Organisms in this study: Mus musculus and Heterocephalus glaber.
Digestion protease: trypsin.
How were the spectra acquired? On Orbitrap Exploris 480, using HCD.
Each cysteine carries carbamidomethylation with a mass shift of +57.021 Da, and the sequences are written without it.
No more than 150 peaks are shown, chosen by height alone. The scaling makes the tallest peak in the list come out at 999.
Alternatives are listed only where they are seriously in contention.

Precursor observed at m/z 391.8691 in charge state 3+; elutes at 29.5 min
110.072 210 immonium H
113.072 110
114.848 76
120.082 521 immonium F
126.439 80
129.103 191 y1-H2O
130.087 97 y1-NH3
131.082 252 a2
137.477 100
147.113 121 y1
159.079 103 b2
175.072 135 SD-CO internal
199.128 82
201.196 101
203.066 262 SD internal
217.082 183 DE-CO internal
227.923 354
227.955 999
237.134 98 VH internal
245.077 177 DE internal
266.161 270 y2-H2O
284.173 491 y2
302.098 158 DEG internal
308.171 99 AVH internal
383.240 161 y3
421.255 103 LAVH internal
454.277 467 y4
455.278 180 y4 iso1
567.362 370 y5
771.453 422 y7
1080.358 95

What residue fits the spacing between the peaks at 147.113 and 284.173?
Spacing 137.060 -> histidine (H), residue mass 137.059.

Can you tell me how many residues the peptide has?
11 residues.

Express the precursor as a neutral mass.
1172.585 Da. Working: subtract the proton mass 1.00728 from the m/z, then multiply by 3.

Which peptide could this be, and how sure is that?
* ASDEGFLAVHK	99%

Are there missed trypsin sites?
None.

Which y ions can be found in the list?
y1, y2, y3, y4, y5 and y7.